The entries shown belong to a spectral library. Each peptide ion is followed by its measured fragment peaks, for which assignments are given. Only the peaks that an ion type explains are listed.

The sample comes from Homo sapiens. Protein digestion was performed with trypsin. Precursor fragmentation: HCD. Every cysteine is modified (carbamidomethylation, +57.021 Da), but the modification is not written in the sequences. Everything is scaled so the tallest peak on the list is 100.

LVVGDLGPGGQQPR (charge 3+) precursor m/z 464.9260
```
127.087 8 int. GP-28
155.082 12 int. GP
158.093 4 y1-17
175.120 23 y1
185.166 71 a2
212.104 6 int. GPG
213.161 27 b2
255.145 11 y2-17
272.126 30 int. VGD
272.173 35 y2
286.139 6 int. GDL
343.162 6 int. GDLG
370.197 62 y7(2+)
398.707 7 y8(2+)
400.232 11 y3
484.280 11 b5
528.289 12 y4
585.313 38 y5
625.308 6 y6-17
642.334 100 y6
739.387 59 y7
796.409 35 y8
```
Conf.: secure, 99%

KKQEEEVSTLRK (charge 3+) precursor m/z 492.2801
```
129.103 38 b2(2+)
130.087 2 y1-17
147.113 3 y1
201.123 1 int. EV-28
229.118 1 int. EV
240.171 3 b2-17
241.083 9 int. EE-18
257.198 5 b2
259.093 2 int. EE
302.694 3 y5(2+)
303.215 2 y2
352.227 2 y6(2+)
367.246 1 b3-18
368.230 3 b3-17
378.182 1 b6-17(2+)
385.259 1 b3
416.299 14 y3
436.229 5 b7(2+)
486.604 6 precursor-17(3+)
496.291 1 b4-18
497.276 2 b4-17
514.297 2 b4
517.346 29 y4
586.370 5 y5-18
587.357 4 y5-17
600.816 1 y10-18(2+)
601.312 3 y10-17(2+)
604.379 100 y5
609.820 2 y10(2+)
610.317 2 y10(2+) iso1
625.332 4 b5-18
643.343 6 b5
673.863 10 y11(2+)
703.446 19 y6
755.362 7 b6-17
772.389 16 b6
832.493 6 y7
871.451 7 b7
```
Conf.: secure, 99%

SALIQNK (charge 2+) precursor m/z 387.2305
```
129.103 16 y1-18
130.087 2 y1-17
131.082 100 a2
147.113 9 y1
157.134 8 int. AL-28
159.077 41 b2
185.129 2 int. AL
199.181 30 int. LI-28
227.176 9 int. LI
242.151 14 int. IQ
243.109 9 int. QN
243.147 5 y2-18
244.130 7 y2-17
261.157 49 y2
272.161 15 b3
355.234 5 int. LIQ
356.195 2 int. IQN
371.205 37 y3-18
372.188 50 y3-17
389.215 25 y3
502.300 58 y4
598.363 2 y5-17
615.384 47 y5
686.421 2 y6
```
Conf.: secure, 99%

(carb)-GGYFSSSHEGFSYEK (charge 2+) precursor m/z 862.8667
```
120.081 9 immonium F
129.103 12 y1-18
130.087 8 y1-17
136.076 100 immonium Y
147.113 38 y1
276.156 9 y2
293.124 45 a3
321.120 83 b3
468.187 31 b4
526.252 28 y4
620.269 8 y11-18(2+)
629.275 8 y11(2+)
629.775 11 y11(2+) iso1
693.800 12 y12-18(2+)
702.808 68 y12(2+)
730.341 34 y6
812.850 14 y14(2+)
854.352 40 precursor-17(2+)
859.382 31 y7
995.384 10 b9
996.443 24 y8
1083.471 43 y9
1170.510 48 y10
1257.539 62 y11
1268.494 11 b12-18
1404.608 47 y12
1578.613 13 b14
```
Conf.: secure, 99%